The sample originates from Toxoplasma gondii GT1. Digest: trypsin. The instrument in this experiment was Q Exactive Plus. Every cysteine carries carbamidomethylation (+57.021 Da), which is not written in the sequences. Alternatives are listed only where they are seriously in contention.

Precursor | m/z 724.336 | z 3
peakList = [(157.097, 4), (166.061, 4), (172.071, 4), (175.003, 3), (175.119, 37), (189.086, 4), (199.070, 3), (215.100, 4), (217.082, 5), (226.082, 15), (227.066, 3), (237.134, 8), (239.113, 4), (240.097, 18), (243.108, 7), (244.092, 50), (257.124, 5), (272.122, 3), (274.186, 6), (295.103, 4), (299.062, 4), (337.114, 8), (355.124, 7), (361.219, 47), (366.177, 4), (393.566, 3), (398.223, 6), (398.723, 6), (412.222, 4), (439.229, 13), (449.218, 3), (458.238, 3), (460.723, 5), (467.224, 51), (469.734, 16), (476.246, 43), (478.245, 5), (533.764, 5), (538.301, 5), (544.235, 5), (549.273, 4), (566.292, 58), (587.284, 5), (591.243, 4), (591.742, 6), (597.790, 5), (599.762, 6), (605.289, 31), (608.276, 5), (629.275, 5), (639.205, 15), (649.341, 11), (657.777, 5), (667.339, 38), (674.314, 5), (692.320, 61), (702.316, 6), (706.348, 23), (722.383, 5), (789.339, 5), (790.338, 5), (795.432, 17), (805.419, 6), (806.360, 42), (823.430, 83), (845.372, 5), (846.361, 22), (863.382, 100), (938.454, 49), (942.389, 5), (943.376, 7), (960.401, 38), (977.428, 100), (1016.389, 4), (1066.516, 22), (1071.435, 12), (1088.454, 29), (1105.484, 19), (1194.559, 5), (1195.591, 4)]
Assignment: DTLHVTGVDQQNGNSEDSVR
How sure: very strong
Modified residues: none; Monoisotopic mass: 2169.9887 Da; Cleavages seen: 16 of 19; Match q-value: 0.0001; Protein match: Chorismate synthase (AROC, O02607); Organism: Toxoplasma gondii; Precursor neutral mass: 2169.986 Da; Residues the ladder does not order: D1-T2, L3-H4, G7-V8
Fragment matches: 863.382 is y8, 977.428 is y9, 823.430 is b8, 692.320 is y6, 566.292 is b5, 467.224 is b4, 244.092 is int. DQ, 938.454 is b9, 361.219 is y3, 476.246 is y4, 806.360 is y7, 960.401 is y9-NH3, 667.339 is b6, 175.119 is y1, 605.289 is y5, 1088.454 is y10-NH3, 706.348 is b7-H2O, 1066.516 is b10, 846.361 is y8-NH3, 1105.484 is y10, 795.432 is a8, 469.734 is b9++, 439.229 is a4, 237.134 is int. HV, 243.108 is int. QN, 274.186 is y2, 805.419 is b8-H2O, 845.372 is y8-H2O, 257.124 is int. QQ, 597.790 is b11++, 533.764 is b10++, 544.235 is y10-H2O++, 460.723 is b9-H2O++, 217.082 is b2, 608.276 is y11-H2O++, 789.339 is y7-NH3, 674.314 is y6-H2O, 587.284 is y5-H2O, 538.301 is a5, 172.071 is int. NG, 157.097 is int. GV, 189.086 is a2, 412.222 is b8++, 272.122 is int. GVD, 458.238 is y4-H2O, 449.218 is b4-H2O, 199.070 is b2-H2O